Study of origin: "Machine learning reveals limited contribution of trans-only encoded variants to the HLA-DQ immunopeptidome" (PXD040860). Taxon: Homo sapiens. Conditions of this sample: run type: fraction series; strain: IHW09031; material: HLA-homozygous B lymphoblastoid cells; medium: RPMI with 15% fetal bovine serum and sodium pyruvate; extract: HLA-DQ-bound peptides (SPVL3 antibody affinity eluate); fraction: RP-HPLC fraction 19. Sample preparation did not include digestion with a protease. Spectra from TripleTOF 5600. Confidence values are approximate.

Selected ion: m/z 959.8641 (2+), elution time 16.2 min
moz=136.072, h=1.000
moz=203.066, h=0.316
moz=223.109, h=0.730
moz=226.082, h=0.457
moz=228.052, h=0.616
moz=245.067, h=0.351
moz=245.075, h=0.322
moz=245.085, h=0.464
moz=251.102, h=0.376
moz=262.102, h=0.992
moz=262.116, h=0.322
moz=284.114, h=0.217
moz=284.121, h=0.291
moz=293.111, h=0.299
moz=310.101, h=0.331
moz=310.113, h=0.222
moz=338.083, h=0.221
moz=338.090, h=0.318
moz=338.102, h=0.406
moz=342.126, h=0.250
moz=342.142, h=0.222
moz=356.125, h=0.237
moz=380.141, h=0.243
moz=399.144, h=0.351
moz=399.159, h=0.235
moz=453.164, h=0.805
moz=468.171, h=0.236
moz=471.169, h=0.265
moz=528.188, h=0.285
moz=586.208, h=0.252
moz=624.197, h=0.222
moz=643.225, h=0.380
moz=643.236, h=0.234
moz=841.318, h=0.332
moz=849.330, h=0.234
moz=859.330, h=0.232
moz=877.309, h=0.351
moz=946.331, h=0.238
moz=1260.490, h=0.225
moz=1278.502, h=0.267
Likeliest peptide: GPEDEDSFSNAESYENE (prob. 0.99)
Modifications: none | Matched intensity: 45% | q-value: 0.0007 | Source protein: B-lymphocyte antigen CD19 (CD19, P15391) | Organism: Homo sapiens
Assigned peaks:
136.072	imm(Y)
262.102	y2
643.225	b6
399.144	b4
877.309	b8
841.318	y7
245.075	y2-NH3
284.121	b3
528.188	b5
1278.502	b12
471.169	internal-PEDE
342.126	internal-PED
380.141	internal-ESY
946.331	b9-H2O
849.330	a8
859.330	b8-H2O
1260.490	b12-H2O
624.197	y5-NH3